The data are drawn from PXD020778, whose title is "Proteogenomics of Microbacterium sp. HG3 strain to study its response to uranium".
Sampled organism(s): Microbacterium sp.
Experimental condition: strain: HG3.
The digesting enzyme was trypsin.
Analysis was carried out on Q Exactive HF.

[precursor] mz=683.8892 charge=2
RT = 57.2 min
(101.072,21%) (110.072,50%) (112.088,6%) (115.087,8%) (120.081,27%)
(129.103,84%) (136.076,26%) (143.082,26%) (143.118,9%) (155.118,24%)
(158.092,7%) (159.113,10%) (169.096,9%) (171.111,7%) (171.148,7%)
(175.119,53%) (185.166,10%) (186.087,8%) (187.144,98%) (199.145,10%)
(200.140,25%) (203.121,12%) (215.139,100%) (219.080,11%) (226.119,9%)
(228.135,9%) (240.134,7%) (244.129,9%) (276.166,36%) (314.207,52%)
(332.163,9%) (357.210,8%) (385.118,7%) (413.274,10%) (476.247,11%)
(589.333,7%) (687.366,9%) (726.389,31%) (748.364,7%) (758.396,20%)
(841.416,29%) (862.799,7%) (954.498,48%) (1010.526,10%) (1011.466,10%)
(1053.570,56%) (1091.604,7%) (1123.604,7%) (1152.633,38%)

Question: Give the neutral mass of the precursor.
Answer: Mass (neutral) 1365.764 Da, computed as (m/z − 1.00728) × 2.

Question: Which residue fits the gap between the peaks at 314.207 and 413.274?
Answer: Here the gap is 99.067, a match for valine (V) with its residue mass of 99.068.

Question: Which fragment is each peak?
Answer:
215.139,b2
187.144,a2
1053.570,y9
175.119,y1
314.207,b3
110.072,imm. H
954.498,y8
1152.633,y10
276.166,y2
726.389,y6
841.416,y7
476.247,y4
413.274,b4
199.145,internal VV
171.148,internal VV-28
1091.604,b10
589.333,y5
158.092,y1-17
112.088,imm. R-17

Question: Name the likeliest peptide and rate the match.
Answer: TLVVLDHLAETR (prob. 0.99)

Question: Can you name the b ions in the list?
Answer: b2, b3, b4 and b10.

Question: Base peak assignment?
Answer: The signal at m/z 215.139 corresponds to b2, namely the first 2 residues (TL), charge 1+.

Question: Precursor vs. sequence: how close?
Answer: Against the calculated m/z of 683.8881, the error is +1.6 ppm.